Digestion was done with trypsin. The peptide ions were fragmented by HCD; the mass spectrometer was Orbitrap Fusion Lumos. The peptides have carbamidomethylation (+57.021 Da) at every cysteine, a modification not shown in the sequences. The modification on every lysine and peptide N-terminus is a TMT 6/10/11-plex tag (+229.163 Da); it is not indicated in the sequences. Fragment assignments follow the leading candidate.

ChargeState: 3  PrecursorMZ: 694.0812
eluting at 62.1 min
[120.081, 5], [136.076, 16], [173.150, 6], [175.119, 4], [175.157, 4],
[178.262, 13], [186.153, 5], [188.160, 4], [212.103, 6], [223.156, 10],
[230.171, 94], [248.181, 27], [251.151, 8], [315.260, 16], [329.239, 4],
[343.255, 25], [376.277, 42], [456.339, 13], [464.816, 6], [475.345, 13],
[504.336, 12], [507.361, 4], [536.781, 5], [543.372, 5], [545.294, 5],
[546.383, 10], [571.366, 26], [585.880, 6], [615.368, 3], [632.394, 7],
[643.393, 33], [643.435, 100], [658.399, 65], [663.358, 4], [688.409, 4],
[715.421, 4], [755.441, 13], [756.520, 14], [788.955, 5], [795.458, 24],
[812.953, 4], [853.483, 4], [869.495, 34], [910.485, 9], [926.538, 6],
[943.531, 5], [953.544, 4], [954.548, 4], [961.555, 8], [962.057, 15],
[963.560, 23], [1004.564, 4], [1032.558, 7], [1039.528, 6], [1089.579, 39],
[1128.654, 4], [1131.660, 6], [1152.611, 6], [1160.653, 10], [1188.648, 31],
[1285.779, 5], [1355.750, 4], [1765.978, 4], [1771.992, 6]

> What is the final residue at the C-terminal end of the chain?
K (lysine).

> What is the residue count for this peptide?
Its length is 11 residues.

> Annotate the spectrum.
ion	m/z
y1 +K	376.277
y2 +Q	504.336
y3 +Q	632.394
y4 +Y	795.458
y5 +D	910.485
y6 +E	1039.528
y7 +L	1152.611
y8++ +K	755.441
y9++ +D	812.953
y10++ +L	869.495
b1 +I	343.255
b2 +L	456.339
b3 +D	571.366
b4++ +K	464.816
b6++ +LE	585.880
b7 +D	1285.779
b7++	643.393
b9++ +YQ	788.955
y3-NH3	615.368
a1	315.260
a3	543.372
prec-NH3+++	688.409
internal-DKLE	715.421
imm. Y	136.076
whole tag	230.171

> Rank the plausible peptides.
ILDKLEDYQQK
Probability: 0.99

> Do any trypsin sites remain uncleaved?
Missed sites: 1, after K4.

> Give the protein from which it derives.
Nuclear pore complex protein Nup160 (Nup160, A0A8C2MZK6), residues 1378 to 1388 (not unique: other genes encoding it, 1).